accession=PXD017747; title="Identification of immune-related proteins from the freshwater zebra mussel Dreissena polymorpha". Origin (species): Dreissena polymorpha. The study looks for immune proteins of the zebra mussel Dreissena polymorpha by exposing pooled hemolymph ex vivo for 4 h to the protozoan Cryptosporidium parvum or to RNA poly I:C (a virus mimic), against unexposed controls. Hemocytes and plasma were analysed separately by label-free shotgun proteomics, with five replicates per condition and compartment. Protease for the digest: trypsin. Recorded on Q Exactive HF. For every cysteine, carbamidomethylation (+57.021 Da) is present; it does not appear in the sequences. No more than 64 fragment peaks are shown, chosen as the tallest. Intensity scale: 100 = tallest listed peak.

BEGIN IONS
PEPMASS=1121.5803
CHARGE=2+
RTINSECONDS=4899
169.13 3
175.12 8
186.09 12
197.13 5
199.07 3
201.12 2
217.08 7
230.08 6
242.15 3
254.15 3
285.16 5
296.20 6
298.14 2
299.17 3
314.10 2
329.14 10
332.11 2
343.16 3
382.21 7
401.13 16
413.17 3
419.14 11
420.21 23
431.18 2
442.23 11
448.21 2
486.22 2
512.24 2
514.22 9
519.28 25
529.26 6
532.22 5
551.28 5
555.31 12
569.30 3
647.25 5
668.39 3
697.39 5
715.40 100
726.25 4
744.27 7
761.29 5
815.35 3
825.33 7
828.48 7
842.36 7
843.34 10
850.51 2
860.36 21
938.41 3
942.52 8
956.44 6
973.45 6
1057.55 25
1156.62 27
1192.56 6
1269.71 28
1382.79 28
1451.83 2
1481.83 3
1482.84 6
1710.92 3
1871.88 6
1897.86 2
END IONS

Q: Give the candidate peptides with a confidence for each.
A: DTDSIDNVIIVDNIPVVGSEK
Assignment confidence: 99%

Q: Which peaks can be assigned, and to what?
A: 715.40 is y7, 1382.79 is y13, 1269.71 is y12, 1156.62 is y11, 1057.55 is y10, 519.28 is y5, 420.21 is y4, 860.36 is b8, 401.13 is b4-H2O, 442.23 is int IDNV, 419.14 is b4, 329.14 is int DNV, 843.34 is b8-NH3, 514.22 is b5-H2O, 942.52 is y9, 744.27 is b7-NH3, 842.36 is b8-H2O, 828.48 is y8, 217.08 is b2, 296.20 is int PVV, 230.08 is int DN, 973.45 is b9, 697.39 is y7-H2O, 532.22 is b5, 197.13 is int PV, 647.25 is b6, 761.29 is b7, 569.30 is int PVVGSE, 1710.92 is y16, 343.16 is int IDN, 169.13 is int PV-CO, 199.07 is b2-H2O, 431.18 is int DSID, 332.11 is b3, 314.10 is b3-H2O, 201.12 is int SI